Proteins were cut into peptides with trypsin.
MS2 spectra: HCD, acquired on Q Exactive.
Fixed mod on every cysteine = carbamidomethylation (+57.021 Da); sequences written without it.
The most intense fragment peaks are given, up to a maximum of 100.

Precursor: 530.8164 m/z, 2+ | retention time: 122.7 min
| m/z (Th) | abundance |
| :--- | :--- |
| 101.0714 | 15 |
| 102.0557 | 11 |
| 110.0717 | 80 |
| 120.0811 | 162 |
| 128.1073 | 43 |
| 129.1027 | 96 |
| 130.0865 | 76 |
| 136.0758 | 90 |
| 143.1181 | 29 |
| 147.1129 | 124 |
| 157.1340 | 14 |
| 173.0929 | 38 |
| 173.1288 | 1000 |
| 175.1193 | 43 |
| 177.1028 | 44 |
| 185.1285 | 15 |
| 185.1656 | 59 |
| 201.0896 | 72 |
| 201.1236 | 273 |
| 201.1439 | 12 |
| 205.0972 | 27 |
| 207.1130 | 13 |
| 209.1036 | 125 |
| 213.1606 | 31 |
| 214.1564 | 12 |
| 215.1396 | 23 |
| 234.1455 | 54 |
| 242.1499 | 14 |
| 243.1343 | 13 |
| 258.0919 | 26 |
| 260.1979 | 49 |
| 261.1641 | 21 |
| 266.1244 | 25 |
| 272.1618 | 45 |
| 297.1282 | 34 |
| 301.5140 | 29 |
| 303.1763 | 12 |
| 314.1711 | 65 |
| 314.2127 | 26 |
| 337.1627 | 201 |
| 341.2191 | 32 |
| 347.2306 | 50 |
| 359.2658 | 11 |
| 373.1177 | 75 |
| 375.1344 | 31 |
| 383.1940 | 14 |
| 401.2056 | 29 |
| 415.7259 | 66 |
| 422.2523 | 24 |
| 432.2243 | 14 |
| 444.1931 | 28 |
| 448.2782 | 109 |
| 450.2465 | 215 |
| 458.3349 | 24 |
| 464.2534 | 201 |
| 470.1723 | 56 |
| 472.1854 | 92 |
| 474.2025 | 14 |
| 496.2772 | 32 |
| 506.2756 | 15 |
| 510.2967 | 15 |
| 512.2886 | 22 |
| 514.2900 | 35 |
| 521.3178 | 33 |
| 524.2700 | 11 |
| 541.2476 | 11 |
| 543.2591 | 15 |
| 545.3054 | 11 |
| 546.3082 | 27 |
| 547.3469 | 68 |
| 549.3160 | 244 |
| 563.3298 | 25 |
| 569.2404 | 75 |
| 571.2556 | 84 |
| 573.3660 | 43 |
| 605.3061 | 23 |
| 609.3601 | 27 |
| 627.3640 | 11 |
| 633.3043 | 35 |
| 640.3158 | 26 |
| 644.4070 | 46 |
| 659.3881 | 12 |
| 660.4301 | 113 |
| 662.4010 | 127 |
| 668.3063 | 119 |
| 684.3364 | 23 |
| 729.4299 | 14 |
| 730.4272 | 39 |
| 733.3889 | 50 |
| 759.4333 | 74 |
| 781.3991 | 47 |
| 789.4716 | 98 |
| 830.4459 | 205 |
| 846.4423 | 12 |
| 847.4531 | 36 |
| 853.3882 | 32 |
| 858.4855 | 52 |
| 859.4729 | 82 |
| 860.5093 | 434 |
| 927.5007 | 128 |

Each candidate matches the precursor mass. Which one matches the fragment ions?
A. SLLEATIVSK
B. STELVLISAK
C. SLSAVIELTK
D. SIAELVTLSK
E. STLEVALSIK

Best fit: D

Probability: 99%
Ions assigned: 102.0557 imm(E), 129.1027 y1-H2O, 130.0865 y1-NH3, 147.1129 y1, 173.1288 a2, 201.1236 b2, 234.1455 y2, 272.1618 b3, 314.1711 int. IAE, 347.2306 y3, 383.1940 b4-H2O, 401.2056 b4, 422.2523 y8-NH3++, 448.2782 y4, 496.2772 b5-H2O, 514.2900 b5, 547.3469 y5, 660.4301 y6, 789.4716 y7, 860.5093 y8
Another precursor seems to contribute: AHQLVLPPCDVVIK, 3+, precursor 530.30. Ions: 209.1036 b2, 260.1979 y2, 337.1627 b3, 359.2658 y3, 450.2465 b4, 458.3349 y4, 549.3160 b5, 573.3660 y5, 662.4010 b6, 733.3889 y6, 830.4459 y7, 927.5007 y8